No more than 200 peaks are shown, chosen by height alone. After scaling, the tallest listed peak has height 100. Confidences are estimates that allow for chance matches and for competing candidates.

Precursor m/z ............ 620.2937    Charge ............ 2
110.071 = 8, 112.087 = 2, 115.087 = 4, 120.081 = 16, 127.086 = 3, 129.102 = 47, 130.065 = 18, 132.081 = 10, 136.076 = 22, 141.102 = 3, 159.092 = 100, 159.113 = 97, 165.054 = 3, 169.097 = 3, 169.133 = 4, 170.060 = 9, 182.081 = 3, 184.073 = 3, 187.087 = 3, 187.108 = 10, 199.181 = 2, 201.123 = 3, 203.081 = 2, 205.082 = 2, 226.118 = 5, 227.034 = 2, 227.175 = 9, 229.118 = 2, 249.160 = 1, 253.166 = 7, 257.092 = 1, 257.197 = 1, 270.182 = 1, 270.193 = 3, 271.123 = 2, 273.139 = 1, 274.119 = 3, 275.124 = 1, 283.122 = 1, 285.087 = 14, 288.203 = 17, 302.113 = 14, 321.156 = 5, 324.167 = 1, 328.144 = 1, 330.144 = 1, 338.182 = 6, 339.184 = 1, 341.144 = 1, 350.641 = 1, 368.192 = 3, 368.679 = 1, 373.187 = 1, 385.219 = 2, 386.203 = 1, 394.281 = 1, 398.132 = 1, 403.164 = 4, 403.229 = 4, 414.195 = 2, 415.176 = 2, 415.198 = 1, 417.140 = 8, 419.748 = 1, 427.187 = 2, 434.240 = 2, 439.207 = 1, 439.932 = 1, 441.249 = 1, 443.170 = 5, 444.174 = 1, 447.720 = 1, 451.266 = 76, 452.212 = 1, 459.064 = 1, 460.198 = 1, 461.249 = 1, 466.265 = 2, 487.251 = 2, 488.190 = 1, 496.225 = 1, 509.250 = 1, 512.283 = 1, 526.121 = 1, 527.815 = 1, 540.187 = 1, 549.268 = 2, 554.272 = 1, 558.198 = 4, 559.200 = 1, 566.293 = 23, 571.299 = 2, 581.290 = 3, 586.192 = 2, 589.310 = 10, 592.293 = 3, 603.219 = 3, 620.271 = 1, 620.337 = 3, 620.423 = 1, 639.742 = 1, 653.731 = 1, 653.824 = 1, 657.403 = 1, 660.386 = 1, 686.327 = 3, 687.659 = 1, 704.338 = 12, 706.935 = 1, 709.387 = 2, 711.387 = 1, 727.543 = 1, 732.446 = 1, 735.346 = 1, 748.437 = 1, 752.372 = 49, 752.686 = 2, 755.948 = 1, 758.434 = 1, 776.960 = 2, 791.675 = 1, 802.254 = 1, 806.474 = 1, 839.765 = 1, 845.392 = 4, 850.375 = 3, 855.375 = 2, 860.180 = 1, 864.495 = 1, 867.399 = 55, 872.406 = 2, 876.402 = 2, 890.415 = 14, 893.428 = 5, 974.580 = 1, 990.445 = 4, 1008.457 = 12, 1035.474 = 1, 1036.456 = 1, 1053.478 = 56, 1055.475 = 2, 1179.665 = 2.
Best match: SVWDWDLRY (prob. 99%)
Monoisotopic mass: 1238.5720 Da
Precursor mass error: +0.7 ppm
Bond coverage: 7 of 8
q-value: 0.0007
Species: Homo sapiens
Precursor neutral mass: 1238.573 Da
Order not shown by the fragments: S1-V2
Marked peaks: 112.087: immonium R-NH3, 136.076: immonium Y, 159.092: immonium W, 159.113: a2, 169.097: b2-H2O, 182.081: y1, 187.108: b2, 201.123: internal-DL-CO, 229.118: internal-DL, 270.193: internal-LR, 274.119: internal-WD-CO, 275.124: internal-WD-CO 13C, 302.113: internal-WD, 321.156: y2-NH3, 338.182: y2, 339.184: y2 13C, 373.187: b3, 385.219: internal-DLR, 415.198: internal-WDL, 417.140: internal-DWD, 434.240: y3-NH3, 451.266: y3, 488.190: internal-WDW, 549.268: y4-NH3, 566.293: y4, 571.299: internal-WDLR, 603.219: internal-WDWD, 735.346: y5-NH3, 752.372: y5, 850.375: y6-NH3, 867.399: y6, 1035.474: y7-H2O, 1036.456: y7-NH3, 1053.478: y7

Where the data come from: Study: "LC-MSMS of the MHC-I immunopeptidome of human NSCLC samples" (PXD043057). The material is from Homo sapiens. Protease: none. Tandem mass spectra were obtained on orbitrap.